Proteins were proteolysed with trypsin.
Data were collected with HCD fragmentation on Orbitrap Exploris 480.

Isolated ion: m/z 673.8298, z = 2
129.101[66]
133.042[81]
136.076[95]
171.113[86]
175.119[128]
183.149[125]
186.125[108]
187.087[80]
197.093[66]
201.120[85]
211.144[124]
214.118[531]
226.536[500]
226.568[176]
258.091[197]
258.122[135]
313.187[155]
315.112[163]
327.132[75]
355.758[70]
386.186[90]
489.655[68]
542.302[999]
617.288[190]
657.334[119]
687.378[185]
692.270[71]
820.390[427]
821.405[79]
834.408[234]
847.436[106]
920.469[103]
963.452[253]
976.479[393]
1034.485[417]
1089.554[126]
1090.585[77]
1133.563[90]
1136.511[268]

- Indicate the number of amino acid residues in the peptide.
  Its length is 12 residues.

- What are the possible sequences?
  LPC(cam)GVYDPAQAR (0.99)

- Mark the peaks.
  175.119: y1, 542.302: y5, 657.334: y6, 820.390: y7, 976.479: y9, 1136.511: y10, 617.288: y11++, 211.144: b2, 183.149: a2, 315.112: internal PC(cam)G, 692.270: internal PC(cam)GVYD, 133.042: C(cam) immonium, 136.076: Y immonium

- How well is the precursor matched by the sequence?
  Calculation gives m/z 673.8297, hence an error of +0.1 ppm.

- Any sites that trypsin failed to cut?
  No missed sites.